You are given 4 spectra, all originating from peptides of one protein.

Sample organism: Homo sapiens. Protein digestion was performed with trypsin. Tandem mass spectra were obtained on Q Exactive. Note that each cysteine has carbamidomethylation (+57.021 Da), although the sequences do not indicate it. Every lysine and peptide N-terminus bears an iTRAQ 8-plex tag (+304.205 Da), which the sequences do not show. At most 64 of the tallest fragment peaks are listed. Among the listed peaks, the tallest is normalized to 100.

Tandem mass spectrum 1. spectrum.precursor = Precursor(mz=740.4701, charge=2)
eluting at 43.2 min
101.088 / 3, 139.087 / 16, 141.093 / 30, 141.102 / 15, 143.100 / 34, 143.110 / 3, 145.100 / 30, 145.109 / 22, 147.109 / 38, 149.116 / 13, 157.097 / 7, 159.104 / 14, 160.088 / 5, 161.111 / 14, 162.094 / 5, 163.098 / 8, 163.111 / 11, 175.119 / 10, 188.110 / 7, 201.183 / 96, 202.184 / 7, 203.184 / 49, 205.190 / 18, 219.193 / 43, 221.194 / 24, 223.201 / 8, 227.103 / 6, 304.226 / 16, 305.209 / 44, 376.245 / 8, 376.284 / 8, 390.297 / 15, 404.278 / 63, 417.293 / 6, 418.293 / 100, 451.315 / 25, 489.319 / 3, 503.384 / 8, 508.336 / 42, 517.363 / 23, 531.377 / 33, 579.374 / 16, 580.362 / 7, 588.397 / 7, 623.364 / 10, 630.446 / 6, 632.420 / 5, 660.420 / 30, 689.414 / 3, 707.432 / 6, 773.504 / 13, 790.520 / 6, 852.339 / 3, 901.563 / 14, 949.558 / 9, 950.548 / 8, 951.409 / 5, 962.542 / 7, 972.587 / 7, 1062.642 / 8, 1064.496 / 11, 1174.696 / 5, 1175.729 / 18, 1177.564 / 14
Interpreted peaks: y1 +K = 451.315, y2 +G = 508.336, y3 +A = 579.374, y4 +Q = 707.432, y6 +EL = 949.558, y7 +I = 1062.642, b1 +L = 418.293, b2 +I = 531.377, b3 +E = 660.420, b4 +L = 773.504, b5 +Q = 901.563, a1 = 390.297, a2 = 503.384, a3 = 632.420, intact tag = 305.209
Proposed peptides:
1. LIELQAGK (99%)

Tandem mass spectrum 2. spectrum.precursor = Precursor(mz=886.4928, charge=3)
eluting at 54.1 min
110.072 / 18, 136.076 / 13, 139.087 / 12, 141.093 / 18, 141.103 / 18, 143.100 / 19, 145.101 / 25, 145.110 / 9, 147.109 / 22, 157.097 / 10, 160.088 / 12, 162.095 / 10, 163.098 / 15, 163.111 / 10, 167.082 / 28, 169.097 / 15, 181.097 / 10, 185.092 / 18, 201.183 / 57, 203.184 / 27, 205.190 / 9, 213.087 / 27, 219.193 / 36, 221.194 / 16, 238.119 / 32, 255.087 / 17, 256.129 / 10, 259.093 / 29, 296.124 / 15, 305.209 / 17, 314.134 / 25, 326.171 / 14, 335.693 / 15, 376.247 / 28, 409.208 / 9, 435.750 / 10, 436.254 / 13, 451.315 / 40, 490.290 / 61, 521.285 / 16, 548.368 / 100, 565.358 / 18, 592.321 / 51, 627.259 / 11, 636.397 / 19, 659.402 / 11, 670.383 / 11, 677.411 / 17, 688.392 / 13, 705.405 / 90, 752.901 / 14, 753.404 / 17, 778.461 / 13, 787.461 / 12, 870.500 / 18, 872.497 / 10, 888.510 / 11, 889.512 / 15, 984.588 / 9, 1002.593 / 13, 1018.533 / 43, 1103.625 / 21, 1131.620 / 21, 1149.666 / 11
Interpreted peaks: y1 +K = 451.315, y2 +P = 548.368, y3 +E = 677.411, y4 +T = 778.461, y7 +PDL = 1103.625, b2 +SE = 521.285, b3 +A = 592.321, b4 +L = 705.405, b7 +PTD = 1018.533, b8 +L = 1131.620, y3-H2O = 659.402, internal-APS-H2O = 238.119, internal-APS = 256.129, internal-PTD-H2O = 296.124, internal-PTD = 314.134, internal-DLP = 326.171, intact tag = 305.209
Proposed peptides:
1. SEALPTDLPAPSAPDLTEPK (90%)

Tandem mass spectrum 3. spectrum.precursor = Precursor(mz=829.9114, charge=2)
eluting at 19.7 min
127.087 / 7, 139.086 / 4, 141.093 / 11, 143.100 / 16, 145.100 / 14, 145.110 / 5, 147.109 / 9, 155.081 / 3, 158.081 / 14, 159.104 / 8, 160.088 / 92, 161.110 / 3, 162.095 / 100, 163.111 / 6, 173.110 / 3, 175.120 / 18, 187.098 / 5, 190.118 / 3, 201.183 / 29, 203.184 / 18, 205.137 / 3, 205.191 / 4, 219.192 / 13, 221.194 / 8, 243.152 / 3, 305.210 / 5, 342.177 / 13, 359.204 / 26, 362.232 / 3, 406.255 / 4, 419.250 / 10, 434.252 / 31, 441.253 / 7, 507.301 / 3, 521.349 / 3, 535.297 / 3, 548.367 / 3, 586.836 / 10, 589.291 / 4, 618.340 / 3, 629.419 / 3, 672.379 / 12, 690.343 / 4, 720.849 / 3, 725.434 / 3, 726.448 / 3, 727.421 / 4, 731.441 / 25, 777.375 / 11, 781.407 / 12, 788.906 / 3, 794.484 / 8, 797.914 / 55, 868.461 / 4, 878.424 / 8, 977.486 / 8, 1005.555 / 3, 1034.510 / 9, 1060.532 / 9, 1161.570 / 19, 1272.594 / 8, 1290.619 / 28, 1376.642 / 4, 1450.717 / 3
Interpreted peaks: y1 +R = 175.120, y3 +PS = 359.204, y5 +TE = 589.291, y6 +T = 690.343, y7 +S = 777.375, y8 +T = 878.424, y9 +V = 977.486, b1 +E = 434.252, b2 +T = 535.297, b4 +M[Oxidation]V = 781.407, y3-NH3 = 342.177, y10-CH4SO = 1060.532, y11-CH4SO = 1161.570, b3-CH4SO = 618.340, a1 = 406.255, a2 = 507.301, p-CH4SO^2+ = 797.914, intact tag = 305.210
Proposed peptides:
1. ETM[Oxidation]VTSTTEPSR (99%)

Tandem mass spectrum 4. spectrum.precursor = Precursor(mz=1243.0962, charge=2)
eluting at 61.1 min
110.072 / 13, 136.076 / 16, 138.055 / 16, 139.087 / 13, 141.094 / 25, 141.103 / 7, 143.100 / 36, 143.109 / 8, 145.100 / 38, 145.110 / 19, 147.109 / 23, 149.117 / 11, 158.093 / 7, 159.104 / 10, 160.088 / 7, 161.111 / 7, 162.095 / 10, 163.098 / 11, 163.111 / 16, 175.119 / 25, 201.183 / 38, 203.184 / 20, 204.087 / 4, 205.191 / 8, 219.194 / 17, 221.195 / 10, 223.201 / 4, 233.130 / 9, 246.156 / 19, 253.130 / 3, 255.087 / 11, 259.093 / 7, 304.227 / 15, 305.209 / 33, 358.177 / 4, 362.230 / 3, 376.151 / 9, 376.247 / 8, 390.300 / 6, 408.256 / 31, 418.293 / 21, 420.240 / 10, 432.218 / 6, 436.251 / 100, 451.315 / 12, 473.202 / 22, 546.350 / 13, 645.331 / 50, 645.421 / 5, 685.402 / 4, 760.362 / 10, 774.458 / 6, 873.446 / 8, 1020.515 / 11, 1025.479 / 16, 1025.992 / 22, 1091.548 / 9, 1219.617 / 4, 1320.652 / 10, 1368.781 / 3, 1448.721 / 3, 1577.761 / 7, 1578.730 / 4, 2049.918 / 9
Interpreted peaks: y1 +R = 175.119, y2 +A = 246.156, y6 = 645.331, y7 +D = 760.362, y8 +I = 873.446, y9 +F = 1020.515, y10 +A = 1091.548, y11 +Q = 1219.617, y12 +T = 1320.652, y13 +Q = 1448.721, y14 +E = 1577.761, y18 = 2049.918, y18^2+ = 1025.479, b1 +M = 436.251, y1-NH3 = 158.093, y3-NH3 = 358.177, a1 = 408.256, internal-PYD = 376.151, internal-PPYD = 473.202, Y immonium = 136.076
Proposed peptides:
1. MPPYDEQTQAFIDAAQEAR (99%)

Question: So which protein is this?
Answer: Glucosidase 2 subunit beta (PRKCSH, P14314).

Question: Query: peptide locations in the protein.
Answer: LIELQAGK (159-166), SEALPTDLPAPSAPDLTEPK (282-301), MPPYDEQTQAFIDAAQEAR (356-374), ETMVTSTTEPSR (488-499).

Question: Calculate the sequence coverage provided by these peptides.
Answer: 59 of its 528 residues (11%).